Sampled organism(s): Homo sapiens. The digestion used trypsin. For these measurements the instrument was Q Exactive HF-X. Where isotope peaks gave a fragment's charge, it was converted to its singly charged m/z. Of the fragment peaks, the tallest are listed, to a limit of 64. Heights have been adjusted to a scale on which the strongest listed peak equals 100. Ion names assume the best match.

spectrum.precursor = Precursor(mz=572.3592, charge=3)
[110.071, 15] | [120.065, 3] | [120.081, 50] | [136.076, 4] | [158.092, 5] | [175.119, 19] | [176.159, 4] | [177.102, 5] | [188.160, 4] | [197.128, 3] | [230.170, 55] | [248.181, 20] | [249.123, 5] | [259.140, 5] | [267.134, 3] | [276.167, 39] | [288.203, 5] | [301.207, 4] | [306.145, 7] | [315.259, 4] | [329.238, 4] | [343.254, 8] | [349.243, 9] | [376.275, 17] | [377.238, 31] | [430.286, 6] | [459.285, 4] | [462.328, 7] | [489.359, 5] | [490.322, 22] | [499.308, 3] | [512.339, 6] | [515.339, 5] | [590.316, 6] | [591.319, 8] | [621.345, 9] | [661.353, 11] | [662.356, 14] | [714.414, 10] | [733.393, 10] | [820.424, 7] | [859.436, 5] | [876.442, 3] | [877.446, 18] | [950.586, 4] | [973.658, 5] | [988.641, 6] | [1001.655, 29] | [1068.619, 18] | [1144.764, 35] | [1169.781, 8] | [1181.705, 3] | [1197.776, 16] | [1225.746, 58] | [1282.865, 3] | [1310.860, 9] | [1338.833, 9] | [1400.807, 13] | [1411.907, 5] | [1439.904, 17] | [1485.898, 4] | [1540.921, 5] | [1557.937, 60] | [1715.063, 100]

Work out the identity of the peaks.
175.119  y1+ +R
276.167  y2+ +T
714.414  y6+
1225.746  y9+ +PGK(tmt)
1338.833  y10+ +I
377.238  b1+ +(tmt)-F
490.322  b2+ +I
1001.655  b5+ +PGK(tmt)
1197.776  b7+ +PV
1310.860  b8+ +L
1439.904  b9+ +E
158.092  y1-NH3+
259.140  y2-NH3+
349.243  a1+
462.328  a2+
973.658  a5+
1169.781  a7+
1282.865  a8+
1411.907  a9+
1715.063  precursor+
512.339  internal-PGK(tmt)
120.081  imm(F)
230.170  intact tag

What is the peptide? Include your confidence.
(tmt)-FIPGK(tmt)PVLETR (prob. 0.99)

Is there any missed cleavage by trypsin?
No site was missed.

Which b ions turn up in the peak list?
b1, b2, b5, b7, b8 and b9.

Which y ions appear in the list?
y1, y2, y6, y9 and y10.

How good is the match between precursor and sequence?
Calculation gives m/z 572.3589, hence an error of +0.6 ppm.